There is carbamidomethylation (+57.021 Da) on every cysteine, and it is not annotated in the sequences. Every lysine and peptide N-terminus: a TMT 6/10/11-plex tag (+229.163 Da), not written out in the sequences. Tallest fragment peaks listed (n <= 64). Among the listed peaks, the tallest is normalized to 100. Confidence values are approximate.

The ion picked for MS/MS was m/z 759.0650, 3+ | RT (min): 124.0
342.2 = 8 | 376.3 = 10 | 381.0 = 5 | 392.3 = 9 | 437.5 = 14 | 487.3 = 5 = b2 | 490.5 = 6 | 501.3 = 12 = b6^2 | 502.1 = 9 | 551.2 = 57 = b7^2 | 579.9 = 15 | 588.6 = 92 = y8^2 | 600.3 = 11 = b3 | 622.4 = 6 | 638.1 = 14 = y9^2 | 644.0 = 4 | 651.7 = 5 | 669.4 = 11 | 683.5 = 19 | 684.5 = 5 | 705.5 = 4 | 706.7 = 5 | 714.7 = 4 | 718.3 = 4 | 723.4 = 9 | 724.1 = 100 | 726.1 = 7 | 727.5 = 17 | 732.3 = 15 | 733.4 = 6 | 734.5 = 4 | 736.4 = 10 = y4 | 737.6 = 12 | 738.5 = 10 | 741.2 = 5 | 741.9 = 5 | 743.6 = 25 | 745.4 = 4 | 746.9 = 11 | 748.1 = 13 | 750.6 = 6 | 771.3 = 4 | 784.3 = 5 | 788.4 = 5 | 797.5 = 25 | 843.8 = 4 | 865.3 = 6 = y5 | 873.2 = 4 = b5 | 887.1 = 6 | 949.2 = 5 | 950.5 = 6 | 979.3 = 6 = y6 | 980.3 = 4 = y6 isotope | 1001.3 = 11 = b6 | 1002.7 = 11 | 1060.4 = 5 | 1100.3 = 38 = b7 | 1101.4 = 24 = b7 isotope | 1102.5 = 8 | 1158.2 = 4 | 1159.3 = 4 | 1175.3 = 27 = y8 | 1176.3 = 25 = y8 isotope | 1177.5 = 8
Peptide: EQICLQVPVNENDMK
Reliability: very high, 99%
Modified residues: only the fixed ones
Molecular formula: C91[13C]8H165N23[15N]2O31S2
Calculated mass: 2274.1754 Da
Bond coverage: 8 of 14
Measured neutral mass: 2274.173 Da
Residues the ladder does not order: E1-Q2, C4-L5, P8-V9, N12-K15

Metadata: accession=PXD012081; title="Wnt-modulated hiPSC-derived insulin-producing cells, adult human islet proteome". Source species: Homo sapiens. Experimental condition: run type: fraction series; material: hiPSC-derived pancreatic endocrine cells and adult pancreatic islets (mixed in TMT pool); extract: basic pH reversed-phase peptide fraction. Proteins were proteolysed with trypsin. Acquisition: CID on Orbitrap Fusion. Expect fragment mass errors of up to 0.5 m/z.